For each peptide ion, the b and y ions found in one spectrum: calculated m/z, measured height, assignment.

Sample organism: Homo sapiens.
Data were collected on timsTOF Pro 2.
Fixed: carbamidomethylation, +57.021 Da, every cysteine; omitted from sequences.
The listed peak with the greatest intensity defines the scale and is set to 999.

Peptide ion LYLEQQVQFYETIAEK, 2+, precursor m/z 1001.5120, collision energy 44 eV
(1655.832 302) "b13"
(1612.785 207) "y13"
(1483.743 707) "y12"
(1441.700 198) "b11"
(1355.684 622) "y11"
(1312.657 349) "b10"
(1227.626 386) "y10"
(1149.594 198) "b9"
(1128.557 377) "y9"
(1002.525 641) "b8"
(1000.499 94) "y8"
(874.467 415) "b7"
(853.430 565) "y7"
(775.398 990) "b6"
(690.367 500) "y6"
(647.340 754) "b5"
(561.324 999) "y5"
(519.281 443) "b4"
(460.277 735) "y4"
(390.239 594) "b3"
(347.193 886) "y3"
(277.155 519) "b2"
(276.155 339) "y2"

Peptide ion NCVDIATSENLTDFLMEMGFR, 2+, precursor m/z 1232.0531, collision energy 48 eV
(1689.761 703) "y14"
(1602.729 185) "y13"
(1580.690 222) "b14"
(1246.559 721) "y10"
(1217.547 980) "b11"
(1030.485 759) "y8"
(883.416 444) "y7"
(861.377 204) "b8"
(774.345 204) "b7"
(770.332 426) "y6"
(673.297 574) "b6"
(639.292 999) "y5"
(602.260 389) "b5"
(510.249 370) "y4"
(489.176 851) "b4"
(379.209 185) "y3"

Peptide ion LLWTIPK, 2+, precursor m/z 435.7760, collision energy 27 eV
(757.461 190) "y6"
(644.377 672) "y5"
(458.297 999) "y4"
(357.250 706) "y3"
(244.166 792) "y2"

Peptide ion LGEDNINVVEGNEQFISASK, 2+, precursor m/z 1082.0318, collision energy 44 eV
(1634.838 201) "y15"
(1521.754 451) "y14"
(1407.711 677) "y13"
(1308.643 161) "y12"
(1209.575 370) "y11"
(1083.532 999) "b10"
(1080.532 177) "y10"
(1023.511 226) "y9"
(954.489 81) "b9"
(855.421 185) "b8"
(756.352 97) "b7"
(652.366 427) "y6"
(642.309 185) "b6"
(529.225 161) "b5"
(505.298 387) "y5"
(415.182 395) "b4"
(392.214 765) "y4"
(300.155 210) "b3"

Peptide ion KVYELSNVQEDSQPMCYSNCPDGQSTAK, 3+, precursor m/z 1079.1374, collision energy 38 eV
(1520.723 218) "b13"
(1217.011 381) "b20^2"
(1164.495 708) "y11"
(1077.463 472) "y10"
(963.420 200) "y9"
(874.912 999) "b15^2"
(858.345 400) "y15^2"
(803.389 200) "y8"
(633.361 636) "b5"
(591.310 418) "y6"
(531.285 999) "b9^2"
(406.230 654) "y4"

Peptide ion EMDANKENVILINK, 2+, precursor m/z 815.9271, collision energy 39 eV
(1484.741 577) "b13"
(1370.698 941) "b12"
(1257.614 999) "b11"
(1184.700 634) "y10"
(1144.530 519) "b10"
(1070.657 672) "y9"
(1031.446 461) "b9"
(942.562 788) "y8"
(932.378 634) "b8"
(818.335 423) "b7"
(813.519 192) "y7"
(689.292 461) "b6"
(600.408 192) "y5"
(561.197 500) "b5"
(487.324 960) "y4"
(447.154 519) "b4"
(376.117 922) "b3"
(374.240 711) "y3"
(261.156 903) "y2"

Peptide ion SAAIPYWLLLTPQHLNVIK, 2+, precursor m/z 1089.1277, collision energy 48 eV
(1388.862 289) "y12"
(1275.778 999) "y11"
(1162.694 131) "y10"
(1049.610 959) "y9"
(948.562 447) "y8"
(789.393 171) "b7"
(343.198 552) "b4"

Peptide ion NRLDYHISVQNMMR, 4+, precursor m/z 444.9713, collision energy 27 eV
(1098.569 185) "b9"
(799.385 237) "b6"
(679.301 121) "y5"
(662.326 629) "b5"
(613.817 75) "b10^2"
(558.276 127) "y9^2"
(551.243 289) "y4"
(500.254 508) "b8^2"
(499.262 872) "b4"
(456.738 64) "b7^2"
(437.200 664) "y3"
(400.196 999) "b6^2"
(306.159 243) "y2"

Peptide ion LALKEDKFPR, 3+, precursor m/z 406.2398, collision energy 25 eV
(919.500 119) "y7"
(798.472 261) "b7"
(791.405 348) "y6"
(662.362 760) "y5"
(555.350 619) "b5"
(552.314 380) "y9^2"
(547.335 348) "y4"
(516.795 640) "y8^2"
(473.274 119) "b8^2"
(460.253 749) "y7^2"
(419.240 999) "y3"
(331.685 500) "y5^2"
(274.171 760) "y4^2"
(272.172 521) "y2"

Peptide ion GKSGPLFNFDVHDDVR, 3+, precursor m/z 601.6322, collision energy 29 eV
(1162.589 408) "b11"
(1116.507 999) "y9"
(1063.521 224) "b10"
(1002.464 449) "y8"
(855.396 204) "y7"
(740.369 489) "y6"
(650.328 469) "b12^2"
(641.300 632) "y5"
(632.291 734) "y10^2"
(558.757 489) "y9^2"
(504.241 754) "y4"
(501.736 245) "y8^2"
(428.201 816) "y7^2"
(370.688 856) "y6^2"

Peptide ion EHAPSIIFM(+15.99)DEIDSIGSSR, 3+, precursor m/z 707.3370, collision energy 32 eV
(1514.683 117) "b13"
(1372.605 298) "y12"
(1286.572 330) "b11"
(1225.536 106) "y11"
(1078.501 829) "y10"
(1042.503 446) "b9"
(963.474 425) "y9"
(927.451 563) "y17^2"
(895.467 244) "b8"
(834.432 872) "y8"
(801.361 404) "b14^2"
(748.399 999) "b7"
(721.348 957) "y7"
(700.332 414) "b12^2"
(686.806 457) "y12^2"
(635.315 414) "b6"
(613.272 542) "y11^2"
(606.321 659) "y6"
(522.231 967) "b5"
(521.755 701) "b9^2"
(519.289 638) "y5"
(448.237 553) "b8^2"
(406.204 850) "y4"
(374.703 691) "b7^2"
(349.183 553) "y3"
(338.146 383) "b3"
(267.109 553) "b2"
(262.151 744) "y2"

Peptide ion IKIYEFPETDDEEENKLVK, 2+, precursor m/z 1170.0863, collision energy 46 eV
(1692.796 234) "y14"
(1545.728 999) "y13"
(891.497 893) "b7"
(794.445 213) "b6"
(242.186 574) "b2"